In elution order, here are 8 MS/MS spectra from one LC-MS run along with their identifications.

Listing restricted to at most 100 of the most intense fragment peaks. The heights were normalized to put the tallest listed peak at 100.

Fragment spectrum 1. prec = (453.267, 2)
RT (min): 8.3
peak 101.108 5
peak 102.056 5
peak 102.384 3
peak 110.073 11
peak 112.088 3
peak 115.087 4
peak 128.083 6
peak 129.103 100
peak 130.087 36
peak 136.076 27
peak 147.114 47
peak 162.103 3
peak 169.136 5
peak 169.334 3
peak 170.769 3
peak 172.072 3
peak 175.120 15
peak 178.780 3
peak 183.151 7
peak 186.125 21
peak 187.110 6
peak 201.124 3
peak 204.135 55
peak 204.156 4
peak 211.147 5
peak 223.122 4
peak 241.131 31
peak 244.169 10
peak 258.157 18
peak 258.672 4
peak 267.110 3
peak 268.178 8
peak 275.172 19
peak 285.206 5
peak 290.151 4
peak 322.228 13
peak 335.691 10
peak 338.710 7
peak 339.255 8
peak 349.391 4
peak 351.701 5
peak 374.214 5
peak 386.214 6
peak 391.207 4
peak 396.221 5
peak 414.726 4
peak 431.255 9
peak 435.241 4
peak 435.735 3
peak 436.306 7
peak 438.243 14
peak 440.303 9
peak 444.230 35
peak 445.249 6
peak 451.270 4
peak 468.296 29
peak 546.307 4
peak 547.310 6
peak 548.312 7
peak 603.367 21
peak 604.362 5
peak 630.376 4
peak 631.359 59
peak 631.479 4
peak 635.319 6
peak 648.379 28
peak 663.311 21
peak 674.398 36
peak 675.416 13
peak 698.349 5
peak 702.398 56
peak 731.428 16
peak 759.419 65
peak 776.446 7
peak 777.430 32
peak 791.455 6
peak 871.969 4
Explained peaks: 147.114 -> y1 +K, 204.135 -> y2 +G, 275.172 -> y3 +A, 648.379 -> y6 +PIY, 258.157 -> b2 +TR, 468.296 -> b4 +PI, 631.359 -> b5 +Y, 702.398 -> b6 +A, 351.701 -> b6^2+, 759.419 -> b7 +G, 129.103 -> y1-H2O, 130.087 -> y1-NH3, 186.125 -> y2-H2O, 187.110 -> y2-NH3, 241.131 -> b2-NH3, 451.270 -> b4-NH3, 440.303 -> a4, 603.367 -> a5, 674.398 -> a6, 731.428 -> a7, 183.151 -> int PI-CO, 211.147 -> int PI, 445.249 -> int PIYA, 101.108 -> imm K, 112.088 -> imm R-NH3, 136.076 -> imm Y
Top candidate: TRPIYAGK (0.98)

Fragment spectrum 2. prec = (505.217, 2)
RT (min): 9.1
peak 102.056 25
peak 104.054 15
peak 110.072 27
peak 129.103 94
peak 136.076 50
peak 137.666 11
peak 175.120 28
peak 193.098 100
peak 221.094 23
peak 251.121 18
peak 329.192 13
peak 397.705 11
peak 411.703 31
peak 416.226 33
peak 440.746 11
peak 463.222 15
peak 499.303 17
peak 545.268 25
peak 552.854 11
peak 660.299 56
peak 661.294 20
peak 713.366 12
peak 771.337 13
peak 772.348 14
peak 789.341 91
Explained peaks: 175.120 -> y1 +R, 329.192 -> y3 +GP, 416.226 -> y4 +S, 545.268 -> y5 +E, 660.299 -> y6 +D, 789.341 -> y7 +E, 221.094 -> b2 +GY, 771.337 -> y7-H2O, 193.098 -> a2, 102.056 -> imm E, 136.076 -> imm Y
Top candidate: GYEDESGPR (0.99)

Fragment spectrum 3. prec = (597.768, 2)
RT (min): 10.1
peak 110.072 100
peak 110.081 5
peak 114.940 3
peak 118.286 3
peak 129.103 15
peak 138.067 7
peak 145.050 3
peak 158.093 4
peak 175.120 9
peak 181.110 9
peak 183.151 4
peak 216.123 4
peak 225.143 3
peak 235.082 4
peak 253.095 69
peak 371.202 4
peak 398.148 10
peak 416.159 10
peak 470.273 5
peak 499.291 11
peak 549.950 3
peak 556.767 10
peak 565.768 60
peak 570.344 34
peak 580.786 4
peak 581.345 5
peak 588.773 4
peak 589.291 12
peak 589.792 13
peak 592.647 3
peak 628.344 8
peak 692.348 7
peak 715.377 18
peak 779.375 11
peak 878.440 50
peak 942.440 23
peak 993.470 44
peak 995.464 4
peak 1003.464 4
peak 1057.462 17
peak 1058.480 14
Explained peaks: 175.120 -> y1 +R, 692.348 -> y6, 779.375 -> y7 +S, 942.440 -> y8 +Y, 1057.462 -> y9 +D, 253.095 -> b2 +HD, 416.159 -> b3 +Y, 158.093 -> y1-NH3, 628.344 -> y6-CH4SO, 715.377 -> y7-CH4SO, 878.440 -> y8-CH4SO, 993.470 -> y9-CH4SO, 235.082 -> b2-H2O, 398.148 -> b3-H2O, 565.768 -> precursor-CH4SO^2+, 110.072 -> imm H
Top candidate: HDYSGAEIM(+15.99)R (0.99)

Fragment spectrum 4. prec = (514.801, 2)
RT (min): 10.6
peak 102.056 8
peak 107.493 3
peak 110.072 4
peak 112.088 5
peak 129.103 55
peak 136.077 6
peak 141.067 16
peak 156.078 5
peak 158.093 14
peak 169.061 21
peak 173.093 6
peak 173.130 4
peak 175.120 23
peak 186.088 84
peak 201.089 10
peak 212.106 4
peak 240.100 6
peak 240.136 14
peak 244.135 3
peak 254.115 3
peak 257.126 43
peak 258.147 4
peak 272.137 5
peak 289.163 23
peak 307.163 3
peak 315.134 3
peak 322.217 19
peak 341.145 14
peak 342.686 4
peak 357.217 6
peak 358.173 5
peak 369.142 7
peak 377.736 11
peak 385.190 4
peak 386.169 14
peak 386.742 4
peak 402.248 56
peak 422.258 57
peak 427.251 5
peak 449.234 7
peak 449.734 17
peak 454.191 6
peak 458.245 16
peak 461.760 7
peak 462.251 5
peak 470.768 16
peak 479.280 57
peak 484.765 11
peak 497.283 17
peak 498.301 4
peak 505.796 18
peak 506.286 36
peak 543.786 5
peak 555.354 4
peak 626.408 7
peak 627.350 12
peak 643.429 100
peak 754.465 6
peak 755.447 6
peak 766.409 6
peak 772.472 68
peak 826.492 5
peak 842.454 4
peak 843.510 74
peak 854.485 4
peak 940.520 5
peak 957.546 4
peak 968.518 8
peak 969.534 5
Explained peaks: 175.120 -> y1 +R, 289.163 -> y2 +N, 402.248 -> y3 +I, 643.429 -> y5 +KL, 322.217 -> y5^2+, 772.472 -> y6 +E, 386.742 -> y6^2+, 843.510 -> y7 +A, 422.258 -> y7^2+, 957.546 -> y8 +N, 479.280 -> y8^2+, 186.088 -> b2 +AN, 257.126 -> b3 +A, 386.169 -> b4 +E, 627.350 -> b6 +KL, 854.485 -> b8 +IN, 272.137 -> y2-NH3, 626.408 -> y5-NH3, 754.465 -> y6-H2O, 755.447 -> y6-NH3, 377.736 -> y6-H2O^2+, 940.520 -> y8-NH3, 470.768 -> y8-NH3^2+, 169.061 -> b2-NH3, 240.100 -> b3-NH3, 369.142 -> b4-NH3, 158.093 -> a2, 358.173 -> a4, 505.796 -> precursor-H2O^2+, 506.286 -> precursor-NH3^2+, 173.093 -> int AE-CO, 201.089 -> int AE, 240.136 -> int EK-H2O, 258.147 -> int EK, 315.134 -> int NAE, 102.056 -> imm E, 112.088 -> imm R-NH3
Top candidate: ANAEKLINR (0.99)

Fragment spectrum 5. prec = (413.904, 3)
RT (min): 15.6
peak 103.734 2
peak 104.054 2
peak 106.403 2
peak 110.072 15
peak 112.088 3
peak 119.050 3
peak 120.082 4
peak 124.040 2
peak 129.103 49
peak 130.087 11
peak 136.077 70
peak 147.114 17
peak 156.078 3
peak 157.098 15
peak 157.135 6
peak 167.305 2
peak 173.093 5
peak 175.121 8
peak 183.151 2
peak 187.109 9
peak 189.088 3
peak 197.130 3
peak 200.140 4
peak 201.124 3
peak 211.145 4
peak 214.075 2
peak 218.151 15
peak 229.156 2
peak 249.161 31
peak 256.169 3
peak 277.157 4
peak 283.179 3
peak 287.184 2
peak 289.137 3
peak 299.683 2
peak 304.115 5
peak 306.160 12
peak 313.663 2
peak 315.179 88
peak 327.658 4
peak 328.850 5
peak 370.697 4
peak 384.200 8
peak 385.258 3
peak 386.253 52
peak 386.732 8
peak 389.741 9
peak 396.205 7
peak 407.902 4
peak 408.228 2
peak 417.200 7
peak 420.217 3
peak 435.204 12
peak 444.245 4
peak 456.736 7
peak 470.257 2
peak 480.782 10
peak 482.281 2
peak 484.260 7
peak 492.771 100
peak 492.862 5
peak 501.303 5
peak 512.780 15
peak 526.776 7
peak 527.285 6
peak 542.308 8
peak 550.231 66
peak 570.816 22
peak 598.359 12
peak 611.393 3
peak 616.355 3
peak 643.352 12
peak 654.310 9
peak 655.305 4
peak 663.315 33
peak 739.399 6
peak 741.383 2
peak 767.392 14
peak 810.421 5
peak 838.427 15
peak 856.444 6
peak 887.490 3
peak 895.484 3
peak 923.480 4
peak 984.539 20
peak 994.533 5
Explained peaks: 147.114 -> y1 +K, 218.151 -> y2 +A, 616.355 -> y6, 386.732 -> y7^2+ +R, 887.490 -> y8 +D, 444.245 -> y8^2+, 984.539 -> y9 +P, 492.771 -> y9^2+, 328.850 -> y9^3+, 542.308 -> y10^2+ +V, 570.816 -> y11^2+ +G, 157.098 -> b2 +VG, 256.169 -> b3 +V, 130.087 -> y1-NH3, 200.140 -> y2-H2O, 201.124 -> y2-NH3, 484.260 -> y9-NH3^2+, 129.103 -> a2, 407.902 -> precursor-H2O^3+, 408.228 -> precursor-NH3^3+, 654.310 -> int PDRPGM, 104.054 -> imm M, 112.088 -> imm R-NH3
Top candidate: VGVPDRPGMIAK (0.99)

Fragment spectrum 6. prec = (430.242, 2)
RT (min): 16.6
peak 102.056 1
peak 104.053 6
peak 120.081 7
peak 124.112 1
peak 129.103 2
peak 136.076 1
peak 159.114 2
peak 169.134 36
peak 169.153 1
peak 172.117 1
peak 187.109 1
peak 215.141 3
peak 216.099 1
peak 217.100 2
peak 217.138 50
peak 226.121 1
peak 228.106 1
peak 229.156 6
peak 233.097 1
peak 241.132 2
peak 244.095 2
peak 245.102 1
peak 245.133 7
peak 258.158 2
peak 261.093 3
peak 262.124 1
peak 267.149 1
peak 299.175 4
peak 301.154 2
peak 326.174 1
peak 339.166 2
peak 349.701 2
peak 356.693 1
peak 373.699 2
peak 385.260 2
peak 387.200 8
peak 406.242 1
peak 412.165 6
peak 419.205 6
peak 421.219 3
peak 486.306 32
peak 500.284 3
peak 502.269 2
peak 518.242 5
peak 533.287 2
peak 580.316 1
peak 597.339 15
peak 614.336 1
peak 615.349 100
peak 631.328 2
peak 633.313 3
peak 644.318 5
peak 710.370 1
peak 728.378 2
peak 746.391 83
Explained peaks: 229.156 -> y2 +PL, 385.260 -> y3 +R, 486.306 -> y4 +T, 615.349 -> y5 +E, 746.391 -> y6 +M, 373.699 -> y6^2+, 245.133 -> b2 +IM, 631.328 -> b5 +ETR, 728.378 -> b6 +P, 597.339 -> y5-H2O, 299.175 -> y5-H2O^2+, 710.370 -> b6-H2O, 217.138 -> a2, 233.097 -> int ME-CO, 258.158 -> int TR, 261.093 -> int ME, 387.200 -> int ETR, 518.242 -> int METR, 102.056 -> imm E, 104.053 -> imm M
Top candidate: IMETRPL (0.99)

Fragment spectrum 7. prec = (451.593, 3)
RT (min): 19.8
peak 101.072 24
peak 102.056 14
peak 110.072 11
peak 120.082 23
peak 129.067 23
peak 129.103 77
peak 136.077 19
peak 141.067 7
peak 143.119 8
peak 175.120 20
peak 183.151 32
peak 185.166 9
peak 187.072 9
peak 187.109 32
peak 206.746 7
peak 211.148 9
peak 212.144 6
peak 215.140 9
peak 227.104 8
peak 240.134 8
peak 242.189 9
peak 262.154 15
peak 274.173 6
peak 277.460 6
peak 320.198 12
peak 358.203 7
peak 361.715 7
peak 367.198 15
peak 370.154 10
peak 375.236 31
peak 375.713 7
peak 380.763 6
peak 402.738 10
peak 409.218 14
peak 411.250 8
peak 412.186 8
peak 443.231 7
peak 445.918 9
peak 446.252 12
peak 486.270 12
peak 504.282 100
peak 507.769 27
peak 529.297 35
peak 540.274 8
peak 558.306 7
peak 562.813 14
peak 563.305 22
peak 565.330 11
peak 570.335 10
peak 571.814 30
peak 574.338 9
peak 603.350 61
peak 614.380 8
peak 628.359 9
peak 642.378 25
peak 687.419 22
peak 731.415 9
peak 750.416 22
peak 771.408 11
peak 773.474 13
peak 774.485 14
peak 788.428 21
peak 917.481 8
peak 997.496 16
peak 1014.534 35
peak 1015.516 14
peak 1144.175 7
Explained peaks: 175.120 -> y1 +R, 262.154 -> y2 +S, 375.236 -> y3 +L, 504.282 -> y4 +E, 603.350 -> y5 +V, 731.415 -> y6 +Q, 788.428 -> y7 +G, 917.481 -> y8 +E, 1014.534 -> y9 +P, 507.769 -> y9^2+, 571.814 -> y10^2+ +K, 628.359 -> y11^2+ +L, 211.148 -> b2 +PL, 565.330 -> b5 +KPE, 750.416 -> b7 +GQ, 375.713 -> b7^2+, 358.203 -> y3-NH3, 486.270 -> y4-H2O, 771.408 -> y7-NH3, 997.496 -> y9-NH3, 562.813 -> y10-H2O^2+, 563.305 -> y10-NH3^2+, 274.173 -> b5-H2O^2+, 367.198 -> b7-NH3^2+, 183.151 -> a2, 445.918 -> precursor-NH3^3+, 187.072 -> int EG, 227.104 -> int PE, 242.189 -> int LK, 412.186 -> int PEGQ, 101.072 -> imm Q, 102.056 -> imm E, 446.252 -> precursor-NH3^3+ 13C
Top candidate: PLKPEGQVELSR (0.99)

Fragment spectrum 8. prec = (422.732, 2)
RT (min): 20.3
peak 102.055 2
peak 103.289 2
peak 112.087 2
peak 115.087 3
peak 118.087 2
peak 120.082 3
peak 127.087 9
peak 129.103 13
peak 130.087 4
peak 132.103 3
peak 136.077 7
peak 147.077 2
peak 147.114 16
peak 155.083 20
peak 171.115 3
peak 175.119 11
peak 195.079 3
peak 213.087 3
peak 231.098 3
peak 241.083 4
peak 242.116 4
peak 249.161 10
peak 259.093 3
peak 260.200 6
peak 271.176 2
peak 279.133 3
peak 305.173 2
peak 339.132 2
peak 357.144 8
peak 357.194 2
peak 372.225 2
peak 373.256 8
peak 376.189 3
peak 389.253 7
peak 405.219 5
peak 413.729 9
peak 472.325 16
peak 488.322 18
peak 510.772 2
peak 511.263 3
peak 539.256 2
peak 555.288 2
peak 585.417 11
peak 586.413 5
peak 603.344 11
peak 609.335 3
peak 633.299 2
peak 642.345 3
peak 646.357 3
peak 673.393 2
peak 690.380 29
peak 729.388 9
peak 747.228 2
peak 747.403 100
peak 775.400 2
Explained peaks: 175.119 -> y1 +R, 389.253 -> y3 +TI, 488.322 -> y4 +V, 603.344 -> y5 +D, 690.380 -> y6 +S, 747.403 -> y7 +G, 155.083 -> b2 +PG, 242.116 -> b3 +S, 357.144 -> b4 +D, 271.176 -> y2-NH3, 372.225 -> y3-NH3, 729.388 -> y7-H2O, 339.132 -> b4-H2O, 539.256 -> b6-H2O, 127.087 -> a2, 413.729 -> precursor-H2O^2+, 112.087 -> imm R-NH3
Top candidate: PGSDVTIR (0.99)

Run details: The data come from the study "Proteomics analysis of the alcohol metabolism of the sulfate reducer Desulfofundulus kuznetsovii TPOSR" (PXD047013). Organism: Desulfofundulus sp. TPOSR. Sample details: strain: TPOSR (DSM 110707); genome: GCF_011393055.1; material: cells; time: mid-exponential phase. Digestion: trypsin. The measurements used Orbitrap Exploris 480 as the mass spectrometer and HCD for fragmentation.